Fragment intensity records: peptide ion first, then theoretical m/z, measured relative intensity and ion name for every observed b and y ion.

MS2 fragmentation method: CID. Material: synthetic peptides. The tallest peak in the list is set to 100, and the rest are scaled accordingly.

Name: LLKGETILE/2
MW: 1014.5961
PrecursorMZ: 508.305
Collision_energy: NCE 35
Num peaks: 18
148.06 8 y1
227.18 11 b2
261.14 42 y2
355.27 6 b3
374.23 3 y3
378.24 5 b7^2
395.22 2 y7^2
412.29 4 b4
434.78 29 b8^2
451.76 13 y8^2
475.28 11 y4
541.33 14 b5
642.38 12 b6
661.34 8 y6
755.47 100 b7
789.44 45 y7
868.55 79 b8
902.52 3 y8

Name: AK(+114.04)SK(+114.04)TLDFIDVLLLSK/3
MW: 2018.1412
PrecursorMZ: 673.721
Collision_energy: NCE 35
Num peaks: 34
234.14 8 y2
314.18 11 b2
347.23 11 y3
372.70 2 b5^2
401.21 5 b3
429.25 8 b6^2
450.79 2 y8^2
460.31 27 y4
486.76 19 b7^2
524.33 6 y9^2
560.29 46 b8^2
573.40 24 y5
616.84 85 b9^2
638.38 2 y11^2
643.35 8 b4
688.91 1 y12^2
723.88 14 b11^2
744.40 8 b5
780.43 20 b12^2
787.49 100 y7
809.97 3 y13^2
836.97 9 b13^2
853.49 25 y14^2
857.48 12 b6
893.51 11 b14^2
900.58 40 y8
937.03 10 b15^2
972.51 11 b7
974.56 1 y15^2
1047.64 17 y9
1119.58 5 b8
1162.67 16 y10
1232.66 1 b9
1275.76 1 y11

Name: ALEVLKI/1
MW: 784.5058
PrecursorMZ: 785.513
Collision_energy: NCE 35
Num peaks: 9
260.20 15 y2
314.17 38 b3
373.28 21 y3
413.24 100 b4
472.35 16 y4
526.32 93 b5
601.39 8 y5
654.42 18 b6
714.48 1 y6

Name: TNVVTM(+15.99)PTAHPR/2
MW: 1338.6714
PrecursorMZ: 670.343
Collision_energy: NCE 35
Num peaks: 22
216.10 15 b2
272.17 20 y2
315.17 22 b3
409.23 17 y3
413.21 2 y7^2
414.23 10 b4
463.73 6 y8^2
480.27 7 y4
513.26 17 y9^2
515.28 5 b5
562.80 29 y10^2
581.32 5 y5
619.82 4 y11^2
662.32 15 b6
678.37 100 y6
825.40 28 y7
860.42 1 b8
926.45 70 y8
931.46 4 b9
1025.52 34 y9
1068.51 29 b10
1124.59 5 y10